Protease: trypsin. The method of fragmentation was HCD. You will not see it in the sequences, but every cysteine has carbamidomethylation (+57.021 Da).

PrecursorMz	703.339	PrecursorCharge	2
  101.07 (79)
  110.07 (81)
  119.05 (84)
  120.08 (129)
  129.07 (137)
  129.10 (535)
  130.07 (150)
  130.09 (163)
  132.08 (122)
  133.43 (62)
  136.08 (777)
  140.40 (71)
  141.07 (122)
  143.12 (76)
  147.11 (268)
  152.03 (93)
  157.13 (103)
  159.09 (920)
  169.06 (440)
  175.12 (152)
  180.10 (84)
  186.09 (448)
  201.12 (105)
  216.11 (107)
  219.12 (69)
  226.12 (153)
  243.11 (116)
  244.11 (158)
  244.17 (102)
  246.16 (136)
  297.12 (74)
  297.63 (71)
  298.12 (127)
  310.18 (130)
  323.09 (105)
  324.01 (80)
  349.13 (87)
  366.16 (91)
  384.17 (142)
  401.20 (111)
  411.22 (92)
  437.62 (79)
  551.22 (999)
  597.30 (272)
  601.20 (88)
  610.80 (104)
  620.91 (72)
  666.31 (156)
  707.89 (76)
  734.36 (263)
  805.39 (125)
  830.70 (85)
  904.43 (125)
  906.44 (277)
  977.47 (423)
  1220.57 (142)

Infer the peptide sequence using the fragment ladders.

Neutral mass 1404.663 Da (precursor m/z 703.339, 2+).

y series, C-terminal residue first, counted from water plus a proton (19.018):
y1 147.11: +128.09 = K
y2 310.18: +163.07 = Y
y3 411.22: +101.04 = T
y4 597.30: +186.08 = W
y5 734.36: +137.06 = H
y6 805.39: +71.03 = A
y7 906.44: +101.05 = T
y8 977.47: +71.03 = A
y10 1220.57: +243.10 = a mass that would fit D + Q, or E + N, or G + W
Mass difference, last y ion to MH+: 185.10 = a mass that would fit G + K

The b ladder begins at 1.007 (a proton) and is read from the N-terminus:
b2 186.09: +185.08 = a mass that would fit A + N, or G + Q
b3 243.11: +57.02 = G

Across the two ladders, b 243.11 to the complement of y 977.47: 186.10 = W

The steps fix {185.08}GWATAHWTYK, where a mass stands for residues that they leave open.

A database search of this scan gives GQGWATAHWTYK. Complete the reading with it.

- GQ: calculated 185.080, observed 185.08
The whole peptide comes to 1404.657 Da, against 1404.663 measured.

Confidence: 0.99
Fragment assignments: 159.09 imm(W); 136.08 imm(Y); 129.10 y1-H2O; 186.09 b2; 169.06 b2-NH3; 977.47 y8; 906.44 y7; 597.30 y4; 147.11 y1; 734.36 y5; 130.09 y1-NH3; 244.11 internal GW; 666.31 y11-NH3++; 1220.57 y10; 310.18 y2; 805.39 y6; 243.11 b3; 610.80 y10++; 411.22 y3; 110.07 imm(H); 101.07 imm(Q)